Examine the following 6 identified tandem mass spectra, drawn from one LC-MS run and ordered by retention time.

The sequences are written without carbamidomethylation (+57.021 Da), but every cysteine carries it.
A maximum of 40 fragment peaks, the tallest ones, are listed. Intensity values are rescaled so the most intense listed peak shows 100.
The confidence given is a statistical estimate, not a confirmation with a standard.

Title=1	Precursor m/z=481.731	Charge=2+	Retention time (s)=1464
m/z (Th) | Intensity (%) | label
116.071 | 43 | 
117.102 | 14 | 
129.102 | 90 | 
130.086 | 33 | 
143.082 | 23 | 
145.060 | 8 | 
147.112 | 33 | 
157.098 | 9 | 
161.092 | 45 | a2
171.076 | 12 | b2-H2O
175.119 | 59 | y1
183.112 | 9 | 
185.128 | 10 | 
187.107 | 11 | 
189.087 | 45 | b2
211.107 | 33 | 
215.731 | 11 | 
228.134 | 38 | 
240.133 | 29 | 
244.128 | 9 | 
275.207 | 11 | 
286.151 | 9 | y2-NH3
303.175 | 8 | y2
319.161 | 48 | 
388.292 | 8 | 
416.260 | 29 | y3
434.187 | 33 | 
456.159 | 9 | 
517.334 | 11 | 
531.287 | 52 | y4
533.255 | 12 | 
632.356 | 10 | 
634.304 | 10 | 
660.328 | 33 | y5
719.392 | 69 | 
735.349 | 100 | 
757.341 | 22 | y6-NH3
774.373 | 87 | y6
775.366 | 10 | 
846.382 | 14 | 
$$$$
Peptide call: STNEDLQR
Match probability: 99%
Other candidates: n/a
Modified residues: none | Formula: C37H63N13O17 | Residues whose order the peaks leave open: S1-T2

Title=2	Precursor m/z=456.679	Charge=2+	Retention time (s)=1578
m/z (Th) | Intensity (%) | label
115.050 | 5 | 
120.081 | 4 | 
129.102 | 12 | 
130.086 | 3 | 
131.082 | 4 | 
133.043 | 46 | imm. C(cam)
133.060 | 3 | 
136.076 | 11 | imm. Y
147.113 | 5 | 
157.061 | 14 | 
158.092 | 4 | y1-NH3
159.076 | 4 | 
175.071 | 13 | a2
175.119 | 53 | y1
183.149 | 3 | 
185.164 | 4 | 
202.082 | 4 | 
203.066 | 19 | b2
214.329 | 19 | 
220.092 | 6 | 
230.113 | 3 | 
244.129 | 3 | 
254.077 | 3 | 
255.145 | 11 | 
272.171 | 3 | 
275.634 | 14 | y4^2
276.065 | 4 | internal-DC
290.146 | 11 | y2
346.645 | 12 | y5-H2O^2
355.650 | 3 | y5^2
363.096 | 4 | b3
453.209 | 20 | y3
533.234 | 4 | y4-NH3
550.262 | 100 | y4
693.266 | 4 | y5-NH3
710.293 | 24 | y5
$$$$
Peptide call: SDCPYDR
Match probability: 99%
Other candidates: n/a
Modified residues: only the fixed ones | Formula: C36H53N11O15S | Residues whose order the peaks leave open: S1-D2

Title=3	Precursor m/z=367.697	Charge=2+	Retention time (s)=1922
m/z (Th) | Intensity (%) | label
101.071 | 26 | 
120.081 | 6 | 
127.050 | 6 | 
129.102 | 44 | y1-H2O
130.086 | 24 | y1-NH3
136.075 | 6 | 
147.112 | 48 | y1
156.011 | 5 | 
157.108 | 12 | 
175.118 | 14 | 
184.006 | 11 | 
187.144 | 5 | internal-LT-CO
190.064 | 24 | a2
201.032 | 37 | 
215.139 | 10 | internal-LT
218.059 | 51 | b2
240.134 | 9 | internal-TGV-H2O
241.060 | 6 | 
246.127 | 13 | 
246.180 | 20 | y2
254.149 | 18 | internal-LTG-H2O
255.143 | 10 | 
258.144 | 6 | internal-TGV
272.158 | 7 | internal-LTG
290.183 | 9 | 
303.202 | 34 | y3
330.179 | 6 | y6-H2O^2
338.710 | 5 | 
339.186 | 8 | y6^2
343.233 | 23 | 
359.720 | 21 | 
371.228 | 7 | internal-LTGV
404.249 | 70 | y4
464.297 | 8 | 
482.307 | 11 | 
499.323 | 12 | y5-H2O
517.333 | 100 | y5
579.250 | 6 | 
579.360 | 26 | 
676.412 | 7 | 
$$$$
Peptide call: GCLTGVK
Match probability: 99%
Other candidates: n/a
Modified residues: only the fixed ones | Formula: C30H55N9O10S | Residues whose order the peaks leave open: none

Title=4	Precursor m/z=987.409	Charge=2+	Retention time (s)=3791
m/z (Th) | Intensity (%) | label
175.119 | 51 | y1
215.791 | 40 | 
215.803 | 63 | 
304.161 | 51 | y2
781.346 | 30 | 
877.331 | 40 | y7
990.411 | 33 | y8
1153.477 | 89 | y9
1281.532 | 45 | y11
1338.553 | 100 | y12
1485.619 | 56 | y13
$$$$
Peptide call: SSEGQFGGAYLNDDNDER
Match probability: 90%
Other candidates: n/a
Modified residues: none | Formula: C80H116N24O35 | Residues whose order the peaks leave open: S1-Q5, G8-A9, N12-D16

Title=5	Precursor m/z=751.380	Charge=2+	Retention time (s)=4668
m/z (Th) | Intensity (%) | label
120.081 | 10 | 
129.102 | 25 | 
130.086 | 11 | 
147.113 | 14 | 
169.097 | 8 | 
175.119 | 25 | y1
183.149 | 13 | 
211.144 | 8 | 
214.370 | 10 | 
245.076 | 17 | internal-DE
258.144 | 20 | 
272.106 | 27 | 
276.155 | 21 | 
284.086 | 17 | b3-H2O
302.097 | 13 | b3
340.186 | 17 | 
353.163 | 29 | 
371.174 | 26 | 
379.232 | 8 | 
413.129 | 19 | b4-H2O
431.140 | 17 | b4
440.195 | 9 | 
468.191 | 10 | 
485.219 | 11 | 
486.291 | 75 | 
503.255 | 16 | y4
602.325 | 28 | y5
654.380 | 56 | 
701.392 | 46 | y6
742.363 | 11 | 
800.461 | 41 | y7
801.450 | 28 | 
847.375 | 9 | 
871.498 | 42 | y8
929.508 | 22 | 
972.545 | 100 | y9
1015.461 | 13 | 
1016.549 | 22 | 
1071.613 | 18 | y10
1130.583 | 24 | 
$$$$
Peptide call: EGDEVTAVVVNVDR
Match probability: 99%
Other candidates: n/a
Modified residues: none | Formula: C62H104N18O25 | Residues whose order the peaks leave open: E1-D3, N11-D13

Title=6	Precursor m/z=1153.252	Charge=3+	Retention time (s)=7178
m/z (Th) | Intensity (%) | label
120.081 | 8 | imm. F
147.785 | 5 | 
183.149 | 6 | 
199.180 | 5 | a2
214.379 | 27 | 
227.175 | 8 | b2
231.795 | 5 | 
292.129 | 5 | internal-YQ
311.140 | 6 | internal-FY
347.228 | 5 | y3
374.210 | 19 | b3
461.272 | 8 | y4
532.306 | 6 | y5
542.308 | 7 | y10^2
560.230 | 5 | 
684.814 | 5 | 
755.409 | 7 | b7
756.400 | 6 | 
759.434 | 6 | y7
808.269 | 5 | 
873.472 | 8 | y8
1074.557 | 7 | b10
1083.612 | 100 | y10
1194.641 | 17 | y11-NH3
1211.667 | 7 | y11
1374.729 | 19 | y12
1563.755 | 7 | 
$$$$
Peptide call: LIM[Oxidation]PGNITFATNSDAISSSFYQPLNNLANSLK
Match probability: 90%
Other candidates: n/a
Modified residues: oxidation on M3 | Formula: C153H241N39O50S | Residues whose order the peaks leave open: P4-I7, T8-A10, T11-F20, P23-L24, N26-L27, S30-K32

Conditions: The digesting enzyme was trypsin. Which instrument? Q Exactive HF.